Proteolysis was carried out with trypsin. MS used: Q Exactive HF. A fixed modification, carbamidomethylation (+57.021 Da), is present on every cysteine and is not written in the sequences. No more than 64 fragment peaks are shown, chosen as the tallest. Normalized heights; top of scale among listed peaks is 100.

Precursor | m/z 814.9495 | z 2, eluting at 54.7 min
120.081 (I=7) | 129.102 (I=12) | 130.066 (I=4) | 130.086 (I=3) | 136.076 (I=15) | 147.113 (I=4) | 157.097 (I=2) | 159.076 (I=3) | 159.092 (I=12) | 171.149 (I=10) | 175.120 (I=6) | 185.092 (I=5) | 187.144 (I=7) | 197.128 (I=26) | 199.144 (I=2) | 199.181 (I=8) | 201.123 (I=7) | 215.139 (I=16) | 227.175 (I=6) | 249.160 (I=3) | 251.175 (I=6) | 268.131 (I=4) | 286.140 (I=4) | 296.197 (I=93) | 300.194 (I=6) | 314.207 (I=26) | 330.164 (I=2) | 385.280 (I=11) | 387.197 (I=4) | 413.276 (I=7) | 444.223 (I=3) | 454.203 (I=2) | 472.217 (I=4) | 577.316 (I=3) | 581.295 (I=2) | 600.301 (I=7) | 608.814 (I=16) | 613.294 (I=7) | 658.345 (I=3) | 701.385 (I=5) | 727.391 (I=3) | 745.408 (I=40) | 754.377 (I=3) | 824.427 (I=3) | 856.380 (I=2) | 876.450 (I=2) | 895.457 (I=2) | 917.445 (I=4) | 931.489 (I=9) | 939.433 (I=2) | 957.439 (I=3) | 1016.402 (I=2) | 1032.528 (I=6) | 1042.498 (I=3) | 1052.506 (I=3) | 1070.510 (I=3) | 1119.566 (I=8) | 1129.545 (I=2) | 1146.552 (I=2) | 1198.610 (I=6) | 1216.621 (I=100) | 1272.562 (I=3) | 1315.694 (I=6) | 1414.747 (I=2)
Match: ITVVPSTWPASETLK
Estimated probability: 0.99
Other candidates: none
Modified residues: none | Elemental formula: C75H121N17O23 | Calculated monoisotopic mass: 1627.8821 Da | Precursor mass error: +1.4 ppm | Backbone bonds with an ion: 9 of 14 | Order not fixed by the main ion series: I1-T2, P9-A10, S11-L14
Identified fragments:
120.081 (I=7) ? | 129.102 (I=12) y1-18 | 130.066 (I=4) ? | 130.086 (I=3) y1-17 | 136.076 (I=15) ? | 147.113 (I=4) y1 | 157.097 (I=2) int. PS-28 | 159.076 (I=3) int. AS | 159.092 (I=12) imm(W) | 171.149 (I=10) int. VV-28 | 175.120 (I=6) ? | 185.092 (I=5) int. PS | 187.144 (I=7) a2 | 197.128 (I=26) b2-18 | 199.144 (I=2) int. VV | 199.181 (I=8) ? | 201.123 (I=7) int. TV | 215.139 (I=16) b2 | 227.175 (I=6) ? | 249.160 (I=3) ? | 251.175 (I=6) ? | 268.131 (I=4) int. PST-18 | 286.140 (I=4) int. PST | 296.197 (I=93) b3-18 | 300.194 (I=6) int. TVV | 314.207 (I=26) b3 | 330.164 (I=2) ? | 385.280 (I=11) a4 | 387.197 (I=4) ? | 413.276 (I=7) b4 | 444.223 (I=3) ? | 454.203 (I=2) ? | 472.217 (I=4) int. PSTW | 577.316 (I=3) y5 | 581.295 (I=2) ? | 600.301 (I=7) y11-17(2+) | 608.814 (I=16) y11(2+) | 613.294 (I=7) ? | 658.345 (I=3) y12(2+) | 701.385 (I=5) ? | 727.391 (I=3) y7-18 | 745.408 (I=40) y7 | 754.377 (I=3) ? | 824.427 (I=3) ? | 856.380 (I=2) ? | 876.450 (I=2) ? | 895.457 (I=2) ? | 917.445 (I=4) ? | 931.489 (I=9) y8 | 939.433 (I=2) ? | 957.439 (I=3) ? | 1016.402 (I=2) ? | 1032.528 (I=6) y9 | 1042.498 (I=3) ? | 1052.506 (I=3) ? | 1070.510 (I=3) ? | 1119.566 (I=8) y10 | 1129.545 (I=2) ? | 1146.552 (I=2) ? | 1198.610 (I=6) y11-18 | 1216.621 (I=100) y11 | 1272.562 (I=3) ? | 1315.694 (I=6) y12 | 1414.747 (I=2) y13